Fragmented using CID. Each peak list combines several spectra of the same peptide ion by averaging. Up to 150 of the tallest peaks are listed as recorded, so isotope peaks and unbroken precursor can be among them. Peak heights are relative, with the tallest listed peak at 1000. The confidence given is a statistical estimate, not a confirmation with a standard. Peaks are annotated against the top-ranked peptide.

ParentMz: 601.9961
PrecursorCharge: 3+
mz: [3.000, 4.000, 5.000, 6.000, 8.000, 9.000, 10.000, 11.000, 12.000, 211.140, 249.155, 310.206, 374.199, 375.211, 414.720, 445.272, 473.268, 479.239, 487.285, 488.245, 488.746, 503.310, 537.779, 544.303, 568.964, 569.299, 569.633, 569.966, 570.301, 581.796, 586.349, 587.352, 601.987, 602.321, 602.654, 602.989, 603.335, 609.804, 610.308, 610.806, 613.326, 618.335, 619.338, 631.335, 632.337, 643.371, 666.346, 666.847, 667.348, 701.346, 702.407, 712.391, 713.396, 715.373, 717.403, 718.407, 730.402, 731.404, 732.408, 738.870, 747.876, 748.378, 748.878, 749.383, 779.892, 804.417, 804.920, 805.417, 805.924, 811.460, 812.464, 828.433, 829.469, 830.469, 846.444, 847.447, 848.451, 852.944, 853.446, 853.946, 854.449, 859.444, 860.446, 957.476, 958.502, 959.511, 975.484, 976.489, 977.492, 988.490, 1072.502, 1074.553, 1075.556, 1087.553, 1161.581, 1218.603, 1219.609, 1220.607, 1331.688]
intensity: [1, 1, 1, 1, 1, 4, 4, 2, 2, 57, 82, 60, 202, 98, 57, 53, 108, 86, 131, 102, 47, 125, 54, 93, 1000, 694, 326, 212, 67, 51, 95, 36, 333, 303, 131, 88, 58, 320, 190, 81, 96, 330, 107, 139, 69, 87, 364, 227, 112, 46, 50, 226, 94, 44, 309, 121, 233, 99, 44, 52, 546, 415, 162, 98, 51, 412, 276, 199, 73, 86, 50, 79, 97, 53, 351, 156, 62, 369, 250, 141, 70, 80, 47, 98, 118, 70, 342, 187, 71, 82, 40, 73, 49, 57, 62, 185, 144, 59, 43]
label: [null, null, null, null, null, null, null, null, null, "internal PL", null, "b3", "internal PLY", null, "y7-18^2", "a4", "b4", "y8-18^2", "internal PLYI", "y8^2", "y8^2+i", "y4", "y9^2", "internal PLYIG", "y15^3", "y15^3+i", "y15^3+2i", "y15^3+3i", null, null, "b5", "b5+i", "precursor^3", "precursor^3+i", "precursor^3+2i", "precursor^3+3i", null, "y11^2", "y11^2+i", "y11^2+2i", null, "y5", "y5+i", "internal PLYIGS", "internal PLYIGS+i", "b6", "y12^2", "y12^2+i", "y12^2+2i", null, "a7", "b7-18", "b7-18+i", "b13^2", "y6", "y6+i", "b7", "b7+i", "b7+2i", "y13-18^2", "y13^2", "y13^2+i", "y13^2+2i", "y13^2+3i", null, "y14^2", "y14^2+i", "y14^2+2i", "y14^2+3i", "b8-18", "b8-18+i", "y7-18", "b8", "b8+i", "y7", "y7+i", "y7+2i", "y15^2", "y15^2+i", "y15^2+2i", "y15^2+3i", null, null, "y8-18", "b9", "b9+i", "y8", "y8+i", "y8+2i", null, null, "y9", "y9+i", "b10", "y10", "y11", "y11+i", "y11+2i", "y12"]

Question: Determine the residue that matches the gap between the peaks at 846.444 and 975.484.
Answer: The spacing comes out at 129.040. That corresponds to glutamate (E), residue mass 129.043.

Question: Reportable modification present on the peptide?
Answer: Modifications to report: none.

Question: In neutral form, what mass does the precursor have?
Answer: First m/z − 1.00728, then × 3: 1802.966 Da.

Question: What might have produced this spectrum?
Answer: VPLYIGSVEEVDKVEK (secure, 99%)